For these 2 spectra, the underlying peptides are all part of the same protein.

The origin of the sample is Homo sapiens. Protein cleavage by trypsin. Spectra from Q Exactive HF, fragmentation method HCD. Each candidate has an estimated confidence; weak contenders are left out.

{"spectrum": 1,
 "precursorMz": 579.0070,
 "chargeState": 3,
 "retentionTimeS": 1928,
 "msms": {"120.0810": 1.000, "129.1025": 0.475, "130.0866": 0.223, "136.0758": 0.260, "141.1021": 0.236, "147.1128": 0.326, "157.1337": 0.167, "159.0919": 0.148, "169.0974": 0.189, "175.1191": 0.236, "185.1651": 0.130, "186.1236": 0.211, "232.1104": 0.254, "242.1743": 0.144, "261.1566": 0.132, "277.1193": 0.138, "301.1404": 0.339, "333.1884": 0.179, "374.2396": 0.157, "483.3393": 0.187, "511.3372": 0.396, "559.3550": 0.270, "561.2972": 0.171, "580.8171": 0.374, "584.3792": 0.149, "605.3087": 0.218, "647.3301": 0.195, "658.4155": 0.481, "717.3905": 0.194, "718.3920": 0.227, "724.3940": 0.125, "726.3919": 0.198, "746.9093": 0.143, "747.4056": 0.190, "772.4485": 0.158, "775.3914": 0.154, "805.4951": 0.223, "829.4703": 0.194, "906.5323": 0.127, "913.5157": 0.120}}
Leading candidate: LRQIFNGTFVK[+57.0215]LNK, probability 90%
Ion assignments: 120.0810 = F immonium; 129.1025 = y1-H2O+; 130.0866 = y1-NH3+; 147.1128 = y1+; 261.1566 = y2+; 374.2396 = y3+; 483.3393 = a4+; 511.3372 = b4+; 559.3550 = y4+; 772.4485 = b6+; 805.4951 = y6+; 829.4703 = b7+; 906.5323 = y7+

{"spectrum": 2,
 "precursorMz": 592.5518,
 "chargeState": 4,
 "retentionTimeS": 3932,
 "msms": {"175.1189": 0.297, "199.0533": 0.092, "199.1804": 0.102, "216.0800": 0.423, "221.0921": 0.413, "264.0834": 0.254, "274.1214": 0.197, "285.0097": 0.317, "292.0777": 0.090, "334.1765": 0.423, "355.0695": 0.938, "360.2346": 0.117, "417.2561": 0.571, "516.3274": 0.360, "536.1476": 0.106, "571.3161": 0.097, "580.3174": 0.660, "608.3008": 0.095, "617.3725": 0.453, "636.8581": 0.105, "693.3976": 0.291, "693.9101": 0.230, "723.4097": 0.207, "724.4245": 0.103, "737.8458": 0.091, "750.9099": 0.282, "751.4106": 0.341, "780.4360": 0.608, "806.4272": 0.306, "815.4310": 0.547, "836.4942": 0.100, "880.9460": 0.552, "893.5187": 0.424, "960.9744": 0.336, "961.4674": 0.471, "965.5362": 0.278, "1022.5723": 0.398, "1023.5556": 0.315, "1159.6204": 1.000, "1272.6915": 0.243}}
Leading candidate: YGIIC[+57.0215]MEDLIHEIYTVGK[+57.0215]R, probability 90%
Ion assignments: 175.1189 = y1+; 221.0921 = b2+; 264.0834 = int. C[+57.0215]M-CO; 274.1214 = int. IC[+57.0215]; 292.0777 = int. C[+57.0215]M; 334.1765 = b3+; 360.2346 = y2+; 417.2561 = y3+; 516.3274 = y4+; 536.1476 = int. C[+57.0215]MED; 571.3161 = y9-H2O++; 580.3174 = y9++; 617.3725 = y5+; 636.8581 = y10++; 693.3976 = y11++; 737.8458 = b12++; 750.9099 = y12++; 751.4106 = y12++ isotope; 780.4360 = y6+; 806.4272 = y13-H2O++; 815.4310 = y13++; 880.9460 = y14++; 893.5187 = y7+; 960.9744 = y15++; 961.4674 = y15++ isotope; 1022.5723 = y8+; 1159.6204 = y9+; 1272.6915 = y10+

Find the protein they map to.
Large ribosomal subunit protein uL30 (RPL7, P18124).

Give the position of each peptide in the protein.
LRQIFNGTFVKLNK (114-127), YGIICMEDLIHEIYTVGKR (182-200).

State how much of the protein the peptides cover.
33 out of 248 residues (13%).